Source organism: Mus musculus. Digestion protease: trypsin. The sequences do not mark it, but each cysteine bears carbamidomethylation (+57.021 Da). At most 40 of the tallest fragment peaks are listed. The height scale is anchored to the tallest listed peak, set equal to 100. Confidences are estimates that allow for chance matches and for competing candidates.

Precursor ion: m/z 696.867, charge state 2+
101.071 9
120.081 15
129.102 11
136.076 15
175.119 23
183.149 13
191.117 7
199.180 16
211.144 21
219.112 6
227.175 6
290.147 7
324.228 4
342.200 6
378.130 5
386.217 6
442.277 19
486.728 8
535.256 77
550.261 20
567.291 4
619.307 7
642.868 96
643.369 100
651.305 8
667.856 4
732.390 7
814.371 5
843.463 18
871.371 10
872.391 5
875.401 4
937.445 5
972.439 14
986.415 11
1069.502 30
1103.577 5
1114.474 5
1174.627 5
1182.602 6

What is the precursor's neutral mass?
That works out to 1391.719 Da: (m/z − 1.00728) × 2.

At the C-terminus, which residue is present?
Arginine (R)

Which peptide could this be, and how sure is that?
IPLPPSWTDNPR
Estimated confidence: high
Runners-up: none in contention

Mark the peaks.
175.12 y1; 183.15 a2; 211.14 b2; 324.23 b3; 386.22 y3; 486.73 y8²⁺; 535.26 y9²⁺; 875.40 y7; 1069.50 y9

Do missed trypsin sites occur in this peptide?
No site was missed.

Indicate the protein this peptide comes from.
Ankyrin-1 (Ank1, Q02357), residues 1145 to 1156.